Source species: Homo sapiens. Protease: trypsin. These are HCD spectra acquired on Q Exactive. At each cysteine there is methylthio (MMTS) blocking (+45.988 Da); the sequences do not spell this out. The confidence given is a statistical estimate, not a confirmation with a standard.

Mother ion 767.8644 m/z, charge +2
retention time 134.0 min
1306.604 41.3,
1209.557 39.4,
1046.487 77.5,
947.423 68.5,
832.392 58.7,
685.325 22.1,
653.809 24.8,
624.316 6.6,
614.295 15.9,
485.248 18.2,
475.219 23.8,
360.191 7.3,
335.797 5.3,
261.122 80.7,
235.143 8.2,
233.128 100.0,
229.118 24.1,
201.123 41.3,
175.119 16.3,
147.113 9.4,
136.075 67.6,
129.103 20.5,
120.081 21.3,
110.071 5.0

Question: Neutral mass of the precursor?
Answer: Result 1533.714 Da; calc: (m/z − 1.00728) × 2.

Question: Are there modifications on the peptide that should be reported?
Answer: None to report.

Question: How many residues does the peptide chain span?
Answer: 12 amino acid residues.

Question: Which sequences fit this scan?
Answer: VEPYVDFAEFYR
Reliability: 0.99

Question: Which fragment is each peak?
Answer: 175.119 y1 | 485.248 y3 | 614.295 y4 | 685.325 y5 | 832.392 y6 | 947.423 y7 | 1046.487 y8 | 1209.557 y9 | 1306.604 y10 | 653.809 y10(2+) | 229.118 b2 | 201.123 a2 | 233.128 internal PY-CO | 261.122 internal PY | 360.191 internal PYV | 475.219 internal PYVD | 120.081 imm F | 136.075 imm Y

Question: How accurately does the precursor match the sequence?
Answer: Error in ppm: +0.2 (calculated m/z 767.8643).

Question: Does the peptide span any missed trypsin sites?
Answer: None present.

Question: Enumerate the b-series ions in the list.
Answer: b2.